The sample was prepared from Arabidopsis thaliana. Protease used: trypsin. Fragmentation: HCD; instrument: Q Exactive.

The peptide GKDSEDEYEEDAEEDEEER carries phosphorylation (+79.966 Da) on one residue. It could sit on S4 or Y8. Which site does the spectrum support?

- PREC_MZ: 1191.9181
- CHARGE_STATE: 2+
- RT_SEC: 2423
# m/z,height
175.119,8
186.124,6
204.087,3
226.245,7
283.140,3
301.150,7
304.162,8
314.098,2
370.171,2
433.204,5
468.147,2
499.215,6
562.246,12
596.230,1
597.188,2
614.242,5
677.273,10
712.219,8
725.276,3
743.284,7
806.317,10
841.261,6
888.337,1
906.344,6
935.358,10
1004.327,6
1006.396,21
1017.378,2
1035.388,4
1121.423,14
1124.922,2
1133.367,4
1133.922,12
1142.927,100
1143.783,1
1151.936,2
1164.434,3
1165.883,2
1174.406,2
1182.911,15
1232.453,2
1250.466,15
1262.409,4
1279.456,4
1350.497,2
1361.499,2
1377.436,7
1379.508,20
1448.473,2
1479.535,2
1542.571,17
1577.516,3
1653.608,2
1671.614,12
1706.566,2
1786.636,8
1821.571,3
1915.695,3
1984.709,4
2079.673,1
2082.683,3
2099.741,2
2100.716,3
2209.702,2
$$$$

Site: S4. Peptide: GKDS[+79.9663]EDEYEEDAEEDEEER. Agreement with y12 at 1542.571, y13 at 1671.614 and y14 at 1786.636 is found for S4 but not for Y8.

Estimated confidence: 99%
Annotation: 175.119: y1, 186.124: b2, 283.140: b3-H2O, 301.150: b3, 304.162: y2, 370.171: b4-H3PO4, 433.204: y3, 468.147: b4, 499.215: b5-H3PO4, 562.246: y4, 597.188: b5, 614.242: b6-H3PO4, 677.273: y5, 712.219: b6, 743.284: b7-H3PO4, 806.317: y6, 841.261: b7, 906.344: b8-H3PO4, 935.358: y7, 1004.327: b8, 1006.396: y8, 1035.388: b9-H3PO4, 1121.423: y9, 1133.367: b9, 1142.927: p-H3PO4(2+), 1164.434: b10-H3PO4, 1182.911: p-H2O(2+), 1232.453: y10-H2O, 1250.466: y10, 1262.409: b10, 1279.456: b11-H3PO4, 1350.497: b12-H3PO4, 1361.499: y11-H2O, 1377.436: b11, 1379.508: y11, 1448.473: b12, 1479.535: b13-H3PO4, 1542.571: y12, 1577.516: b13, 1653.608: y13-H2O, 1671.614: y13, 1706.566: b14, 1786.636: y14, 1821.571: b15, 1915.695: y15, 1984.709: y16-H3PO4, 2079.673: b17, 2082.683: y16, 2099.741: y17-H3PO4